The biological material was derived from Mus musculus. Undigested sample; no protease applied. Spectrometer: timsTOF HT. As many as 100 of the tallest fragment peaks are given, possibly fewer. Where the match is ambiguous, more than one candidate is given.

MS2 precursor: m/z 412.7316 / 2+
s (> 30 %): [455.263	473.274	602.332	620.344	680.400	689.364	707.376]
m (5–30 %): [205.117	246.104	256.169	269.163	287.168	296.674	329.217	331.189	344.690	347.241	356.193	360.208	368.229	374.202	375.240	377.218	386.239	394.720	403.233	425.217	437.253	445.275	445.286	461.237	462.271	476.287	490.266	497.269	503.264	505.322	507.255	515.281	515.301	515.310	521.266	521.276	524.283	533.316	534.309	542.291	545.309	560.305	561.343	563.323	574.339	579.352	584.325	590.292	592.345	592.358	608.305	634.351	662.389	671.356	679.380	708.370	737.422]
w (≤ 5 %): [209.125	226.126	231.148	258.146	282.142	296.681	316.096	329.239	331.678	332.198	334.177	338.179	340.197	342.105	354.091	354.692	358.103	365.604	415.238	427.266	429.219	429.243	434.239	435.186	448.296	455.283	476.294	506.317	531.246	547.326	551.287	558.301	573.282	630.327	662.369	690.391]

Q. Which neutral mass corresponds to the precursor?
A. 823.449 Da [(m/z − 1.00728) × 2].

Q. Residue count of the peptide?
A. Its length is 8 residues.

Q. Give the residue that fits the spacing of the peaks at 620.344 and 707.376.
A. It works out to 87.032, which fits serine (S) (residue mass 87.032).

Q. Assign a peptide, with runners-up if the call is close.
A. SGTKVFSV
Conf.: very strong

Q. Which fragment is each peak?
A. 205.117 [y2], 329.217 [int. TKV], 334.177 [y3-H2O], 356.193 [b4-H2O], 360.208 [y7-H2O++], 374.202 [b4], 375.240 [int. KVF], 386.239 [int. GTKV], 445.275 [a5], 455.263 [b5-H2O], 462.271 [int. KVFS], 473.274 [b5], 476.287 [int. TKVF], 561.343 [y5-H2O], 579.352 [y5], 592.345 [a6], 602.332 [b6-H2O], 620.344 [b6], 662.389 [y6-H2O], 679.380 [a7], 680.400 [y6], 689.364 [b7-H2O], 707.376 [b7], 737.422 [y7]

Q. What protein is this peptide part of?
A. Unconventional myosin-XVIIIa (Myo18a, Q9JMH9), residues 522 to 529.

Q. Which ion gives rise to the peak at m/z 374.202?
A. Identity of m/z 374.202: b4 - the first 4 residues (SGTK), charge 1+.